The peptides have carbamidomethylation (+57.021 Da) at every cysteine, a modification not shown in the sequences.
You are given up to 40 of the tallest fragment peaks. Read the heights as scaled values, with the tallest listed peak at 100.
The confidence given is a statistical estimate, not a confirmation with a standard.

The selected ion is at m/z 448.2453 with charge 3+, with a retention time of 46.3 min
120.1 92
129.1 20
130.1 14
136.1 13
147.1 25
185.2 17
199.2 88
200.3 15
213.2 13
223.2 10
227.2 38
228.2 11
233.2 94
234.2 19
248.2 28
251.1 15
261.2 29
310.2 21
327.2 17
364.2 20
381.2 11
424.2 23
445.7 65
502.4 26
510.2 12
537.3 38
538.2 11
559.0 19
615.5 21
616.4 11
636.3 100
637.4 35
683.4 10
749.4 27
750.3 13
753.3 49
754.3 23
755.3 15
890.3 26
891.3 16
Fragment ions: 147.1 y1 | 248.2 y2 | 510.2 y4 | 753.3 y7 | 890.3 y8 | 445.7 y8^2 | 502.4 y9^2 | 559.0 y10^2 | 615.5 y11^2 | 227.2 b2 | 129.1 y1-18 | 199.2 a2 | 754.3 y7 M+1 | 891.3 y8 M+1
Call: LLLLHGADMMTK (confidence 99%)
PTMs: none
Formula: C59H103N15O16S2
Precursor error: -0.6 ppm
Matched intensity: 40%
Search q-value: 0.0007
Measured neutral mass: 1341.714 Da
Order not shown by the fragments: G6-D8

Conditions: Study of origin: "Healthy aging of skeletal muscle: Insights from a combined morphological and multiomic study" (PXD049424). The sample was obtained from Homo sapiens. Recorded for this sample: material: skeletal muscle biopsy; clinical group: healthy (no neuromuscular disorder); extract: whole tissue protein lysate, tryptic digest. The protease here was trypsin. Fragment spectra were generated by HCD and measured on Orbitrap Fusion Lumos. Expect fragment mass errors of up to 0.5 m/z.